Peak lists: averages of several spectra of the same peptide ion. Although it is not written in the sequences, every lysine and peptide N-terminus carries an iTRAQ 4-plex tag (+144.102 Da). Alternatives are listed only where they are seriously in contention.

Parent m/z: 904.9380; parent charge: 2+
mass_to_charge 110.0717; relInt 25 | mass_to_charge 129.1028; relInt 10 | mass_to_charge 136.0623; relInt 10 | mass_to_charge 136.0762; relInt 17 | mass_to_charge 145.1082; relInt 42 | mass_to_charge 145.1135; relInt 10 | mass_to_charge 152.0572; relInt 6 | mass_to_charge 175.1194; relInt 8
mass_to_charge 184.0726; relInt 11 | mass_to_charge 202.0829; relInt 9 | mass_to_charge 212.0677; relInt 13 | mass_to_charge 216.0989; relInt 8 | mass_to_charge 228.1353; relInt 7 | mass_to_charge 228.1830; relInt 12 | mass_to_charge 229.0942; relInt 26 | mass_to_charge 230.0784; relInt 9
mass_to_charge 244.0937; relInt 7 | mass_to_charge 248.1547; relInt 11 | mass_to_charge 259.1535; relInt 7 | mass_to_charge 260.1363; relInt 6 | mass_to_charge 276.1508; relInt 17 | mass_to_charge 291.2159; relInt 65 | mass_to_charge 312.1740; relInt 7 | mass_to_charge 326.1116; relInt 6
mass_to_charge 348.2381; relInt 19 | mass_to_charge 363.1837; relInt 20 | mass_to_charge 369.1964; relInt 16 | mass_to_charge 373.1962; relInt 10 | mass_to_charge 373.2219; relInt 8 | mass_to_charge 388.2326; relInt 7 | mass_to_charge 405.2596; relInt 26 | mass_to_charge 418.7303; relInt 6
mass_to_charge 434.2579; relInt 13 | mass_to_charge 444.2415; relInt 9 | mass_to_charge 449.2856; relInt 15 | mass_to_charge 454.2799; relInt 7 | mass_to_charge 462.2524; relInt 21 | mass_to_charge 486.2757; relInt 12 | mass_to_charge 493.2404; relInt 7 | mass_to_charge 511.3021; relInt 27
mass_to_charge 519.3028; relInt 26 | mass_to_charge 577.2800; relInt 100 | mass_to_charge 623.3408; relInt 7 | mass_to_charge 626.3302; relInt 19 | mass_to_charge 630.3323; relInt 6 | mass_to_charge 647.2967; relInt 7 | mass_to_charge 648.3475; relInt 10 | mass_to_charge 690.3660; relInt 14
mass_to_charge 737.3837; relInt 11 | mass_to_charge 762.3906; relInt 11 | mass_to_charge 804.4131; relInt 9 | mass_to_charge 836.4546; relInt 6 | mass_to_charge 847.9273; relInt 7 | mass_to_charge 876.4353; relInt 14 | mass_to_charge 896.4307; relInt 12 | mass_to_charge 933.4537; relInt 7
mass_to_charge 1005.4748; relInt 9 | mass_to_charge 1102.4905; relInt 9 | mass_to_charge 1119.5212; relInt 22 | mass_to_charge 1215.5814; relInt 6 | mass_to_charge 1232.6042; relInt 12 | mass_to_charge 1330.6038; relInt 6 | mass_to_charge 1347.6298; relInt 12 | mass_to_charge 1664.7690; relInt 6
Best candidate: MSVDINENNENNK
Match confidence: 99%
Also possible: n/a
Elemental formula: C67[13C]6H121N21[15N]2O28S
Residues whose order the peaks leave open: none
What each peak is: cleaved tag (145.1082), internal-NE-CO (216.0989), internal-IN (228.1353), internal-NN (229.0942), internal-NE (244.0937), a1 (248.1547), b1 (276.1508), y1 (291.2159), b2 (363.1837), y2-NH3 (388.2326), y2 (405.2596), a3 (434.2579), b3-H2O (444.2415), b3 (462.2524), y3 (519.3028), b4 (577.2800), y4-H2O (630.3323), y4 (648.3475), b5 (690.3660), y5 (762.3906), b6 (804.4131), y6 (876.4353), precursor-NH3(2+) (896.4307), b7 (933.4537), y7 (1005.4748), y8-NH3 (1102.4905), y8 (1119.5212), y9-NH3 (1215.5814), y9 (1232.6042), y10-NH3 (1330.6038), y10 (1347.6298)

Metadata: This one is from Plasmodium falciparum. Peptide fragmentation: HCD.